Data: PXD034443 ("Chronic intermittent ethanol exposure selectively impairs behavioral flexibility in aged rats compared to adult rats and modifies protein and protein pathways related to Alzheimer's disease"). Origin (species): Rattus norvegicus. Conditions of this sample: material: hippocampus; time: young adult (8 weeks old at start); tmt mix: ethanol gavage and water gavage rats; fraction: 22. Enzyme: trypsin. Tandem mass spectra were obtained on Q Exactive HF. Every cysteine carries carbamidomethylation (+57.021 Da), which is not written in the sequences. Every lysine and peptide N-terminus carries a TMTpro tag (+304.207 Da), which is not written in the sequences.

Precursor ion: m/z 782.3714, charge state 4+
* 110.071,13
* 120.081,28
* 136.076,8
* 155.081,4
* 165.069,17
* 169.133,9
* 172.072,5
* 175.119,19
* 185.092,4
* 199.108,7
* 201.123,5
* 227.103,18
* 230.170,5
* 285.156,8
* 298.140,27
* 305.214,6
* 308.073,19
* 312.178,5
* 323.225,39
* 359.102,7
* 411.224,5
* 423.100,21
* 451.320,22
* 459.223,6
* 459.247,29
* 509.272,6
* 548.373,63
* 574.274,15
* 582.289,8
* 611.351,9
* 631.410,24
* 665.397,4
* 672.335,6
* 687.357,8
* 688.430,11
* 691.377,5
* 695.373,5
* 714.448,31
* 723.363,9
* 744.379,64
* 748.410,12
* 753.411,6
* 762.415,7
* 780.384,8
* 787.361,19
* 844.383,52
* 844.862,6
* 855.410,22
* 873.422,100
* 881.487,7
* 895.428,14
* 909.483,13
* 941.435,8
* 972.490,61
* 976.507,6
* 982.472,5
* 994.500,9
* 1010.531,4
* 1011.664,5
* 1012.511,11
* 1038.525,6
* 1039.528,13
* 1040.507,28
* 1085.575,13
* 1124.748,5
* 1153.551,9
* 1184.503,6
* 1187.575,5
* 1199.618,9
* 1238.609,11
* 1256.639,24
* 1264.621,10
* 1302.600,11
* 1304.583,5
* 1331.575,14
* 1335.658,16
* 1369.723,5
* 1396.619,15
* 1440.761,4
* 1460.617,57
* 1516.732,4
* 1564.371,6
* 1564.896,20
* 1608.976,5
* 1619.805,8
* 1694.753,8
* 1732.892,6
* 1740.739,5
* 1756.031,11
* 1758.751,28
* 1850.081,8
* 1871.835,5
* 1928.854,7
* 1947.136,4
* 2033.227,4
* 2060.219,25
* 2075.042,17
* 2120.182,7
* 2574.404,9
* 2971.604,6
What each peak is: 110.071 (imm H); 120.081 (imm F); 175.119 (y1); 285.156 (int(LGN)); 298.140 (int(PEA)); 305.214 (intact tag); 312.178 (y2); 411.224 (int(PEAL)); 459.247 (y3); 574.274 (y4); 582.289 (int(PEALGN)); 687.357 (y5); 744.379 (y6); 855.410 (y7-H2O); 873.422 (y7); 972.490 (y8); 1085.575 (y9); 1184.503 (b8); 1199.618 (y10); 1256.639 (y11); 1331.575 (b9); 1369.723 (y12); 1396.619 (b10-CH4SO); 1440.761 (y13); 1460.617 (b10)
Call: M[Oxidation]CDPGMTAFEPEALGNLVEGLDFHR (0.70); alternatively MCDPGM[Oxidation]TAFEPEALGNLVEGLDFHR (0.30)
The site of the modification is ambiguous.
Observed mass: 3125.456 Da